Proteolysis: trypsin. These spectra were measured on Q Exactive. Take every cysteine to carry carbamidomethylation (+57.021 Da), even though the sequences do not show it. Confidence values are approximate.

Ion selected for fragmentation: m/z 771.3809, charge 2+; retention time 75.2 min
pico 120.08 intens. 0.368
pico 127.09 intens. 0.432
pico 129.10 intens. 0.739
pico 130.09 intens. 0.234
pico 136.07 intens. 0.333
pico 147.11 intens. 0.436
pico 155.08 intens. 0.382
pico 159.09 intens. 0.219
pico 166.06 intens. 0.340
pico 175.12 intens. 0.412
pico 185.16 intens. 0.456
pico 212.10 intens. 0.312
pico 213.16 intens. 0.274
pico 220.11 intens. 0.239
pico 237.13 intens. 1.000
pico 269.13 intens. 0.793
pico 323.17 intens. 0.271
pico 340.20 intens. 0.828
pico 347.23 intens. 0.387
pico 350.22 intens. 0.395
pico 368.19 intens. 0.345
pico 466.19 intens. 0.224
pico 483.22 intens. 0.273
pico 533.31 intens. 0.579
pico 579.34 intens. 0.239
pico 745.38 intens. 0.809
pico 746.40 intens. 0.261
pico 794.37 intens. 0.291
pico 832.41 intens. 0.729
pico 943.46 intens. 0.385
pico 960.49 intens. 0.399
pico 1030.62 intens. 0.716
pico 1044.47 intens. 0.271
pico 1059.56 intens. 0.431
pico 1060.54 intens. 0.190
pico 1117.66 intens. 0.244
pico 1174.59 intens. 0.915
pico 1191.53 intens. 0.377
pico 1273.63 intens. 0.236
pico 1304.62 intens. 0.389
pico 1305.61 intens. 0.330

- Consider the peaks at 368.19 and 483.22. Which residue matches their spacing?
  The difference is 115.03, which corresponds to aspartate (D), residue mass 115.03.

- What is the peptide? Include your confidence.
  GPNVDVQSPDWSLK, probability 0.99

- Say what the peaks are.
  a2 at 127.09; y1-H2O at 129.10; y1-NH3 at 130.09; y1 at 147.11; b2 at 155.08; Imm-W at 159.09; int(PN) at 212.10; b3 at 269.13; a4 at 340.20; y3 at 347.23; b4 at 368.19; b5-NH3 at 466.19; b5 at 483.22; y4 at 533.31; y6 at 745.38; y7 at 832.41; y8-NH3 at 943.46; y8 at 960.49; y9 at 1059.56; y10 at 1174.59; y11 at 1273.63

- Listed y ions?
  y1, y3, y4, y6, y7, y8, y9, y10 and y11.

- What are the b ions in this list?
  b2, b3, b4 and b5.

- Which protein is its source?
  AHNAK nucleoprotein (Ahnak, A0ABK0LFP9), residues 1135 to 1148.